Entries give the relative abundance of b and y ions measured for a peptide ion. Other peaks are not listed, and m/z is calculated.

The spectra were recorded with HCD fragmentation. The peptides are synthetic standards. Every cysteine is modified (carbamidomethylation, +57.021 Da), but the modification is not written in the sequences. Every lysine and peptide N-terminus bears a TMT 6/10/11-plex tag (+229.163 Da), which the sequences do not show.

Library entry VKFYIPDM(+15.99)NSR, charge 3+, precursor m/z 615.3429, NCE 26
175.119 5 y1
329.239 6 b1
343.752 10 b2^2
368.158 10 y6^2
417.286 12 b3^2
498.818 35 b4^2
523.229 33 y4
555.360 100 b5^2
661.400 82 b7^2
734.917 7 b8^2
735.309 39 y6
758.395 8 y10^2
835.455 8 b10^2
848.393 8 y7
1011.456 5 y8
1109.712 6 b5
1158.525 3 y9

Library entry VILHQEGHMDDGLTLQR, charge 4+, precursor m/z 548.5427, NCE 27
175.119 14 y1
259.158 14 y4^2
303.178 14 y2
346.736 21 b4^2
381.887 14 b8^3
410.766 7 b5^2
416.262 29 y3
442.323 14 b2
463.910 50 b10^3
475.287 7 b6^2
502.252 57 b11^3
503.798 7 b7^2
517.309 100 y4
521.259 86 b12^3
546.255 7 y14^3
555.407 36 b3
558.954 14 b13^3
572.327 57 b8^2
592.636 7 b14^3
630.393 14 y5
686.320 7 y12^2
687.415 21 y6
750.349 7 y13^2
752.874 7 b11^2
781.385 43 b12^2
802.442 21 y7
837.927 14 b13^2
917.469 14 y8

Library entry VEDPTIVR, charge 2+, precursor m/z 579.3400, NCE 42
175.119 34 y1
274.187 4 y2
329.239 11 b1
387.271 2 y3
458.281 13 b2
573.308 66 b3
585.372 100 y5
670.361 3 b4
700.399 3 y6
771.409 15 b5
829.441 2 y7
884.493 3 b6